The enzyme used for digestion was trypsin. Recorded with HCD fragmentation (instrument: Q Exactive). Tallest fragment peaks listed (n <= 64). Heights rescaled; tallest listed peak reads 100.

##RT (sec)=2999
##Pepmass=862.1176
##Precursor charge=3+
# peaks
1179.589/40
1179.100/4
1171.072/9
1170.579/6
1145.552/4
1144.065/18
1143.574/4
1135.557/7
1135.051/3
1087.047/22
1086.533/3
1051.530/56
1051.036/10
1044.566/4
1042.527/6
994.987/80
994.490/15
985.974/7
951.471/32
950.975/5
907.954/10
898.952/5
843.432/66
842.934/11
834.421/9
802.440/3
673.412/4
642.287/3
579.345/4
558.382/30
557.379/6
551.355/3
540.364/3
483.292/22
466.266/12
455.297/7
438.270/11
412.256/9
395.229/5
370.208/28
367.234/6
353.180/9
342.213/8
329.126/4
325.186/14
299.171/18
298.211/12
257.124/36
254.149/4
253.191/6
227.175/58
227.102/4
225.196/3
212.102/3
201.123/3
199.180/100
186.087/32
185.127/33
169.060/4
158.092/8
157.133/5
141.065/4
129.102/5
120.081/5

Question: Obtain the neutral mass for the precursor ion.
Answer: The m/z less the proton mass (1.00728), all multiplied by 3, is 2583.331 Da.

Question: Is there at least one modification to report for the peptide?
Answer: Yes, it has carbamidomethylation on C12, a heavy SILAC label on K20, a heavy SILAC label on R22 and a heavy SILAC label on R23.

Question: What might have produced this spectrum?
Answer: IIANALSSEPAC[Carbamidomethyl]LAEIEEDK[Label:13C(6)15N(2)]AR[Label:13C(6)15N(4)]R[Label:13C(6)15N(4)] (prob. 99%)

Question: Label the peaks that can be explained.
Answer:
- 158.092: int. AN-CO
- 185.127: y_1
- 186.087: int. AN
- 199.180: a_2
- 201.123: int. LS
- 227.102: int. EP
- 227.175: b_2
- 257.124: int. ANA
- 298.211: b_3
- 299.171: int. IAN
- 329.126: int. PAC[Carbamidomethyl]
- 370.208: int. IANA
- 395.229: b_4-NH3
- 412.256: b_4
- 455.297: a_5
- 466.266: b_5-NH3
- 483.292: b_5
- 558.382: y_4
- 579.345: b_6-NH3
- 642.287: int. PAC[Carbamidomethyl]LAE
- 673.412: y_5
- 834.421: y_14-H2O 2+
- 843.432: y_14 2+
- 898.952: y_15-H2O 2+
- 907.954: y_15 2+
- 951.471: y_16 2+
- 985.974: y_17-H2O 2+
- 994.987: y_17 2+
- 1042.527: y_18-H2O 2+
- 1051.530: y_18 2+
- 1087.047: y_19 2+
- 1135.557: y_20-NH3 2+
- 1144.065: y_20 2+
- 1170.579: y_21-H2O 2+
- 1171.072: y_21-NH3 2+
- 1179.589: y_21 2+

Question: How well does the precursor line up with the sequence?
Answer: The calculated m/z is 862.1180, so the error is -0.4 ppm.

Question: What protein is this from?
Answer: DNA-dependent protein kinase catalytic subunit (PRKDC, P78527), residues 3336 to 3358.

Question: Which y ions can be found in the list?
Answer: y1, y4, y5, y14, y15, y16, y17, y18, y19, y20 and y21.

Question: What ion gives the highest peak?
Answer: m/z 199.180: a_2, the first 2 residues (II), charge 1+, minus CO.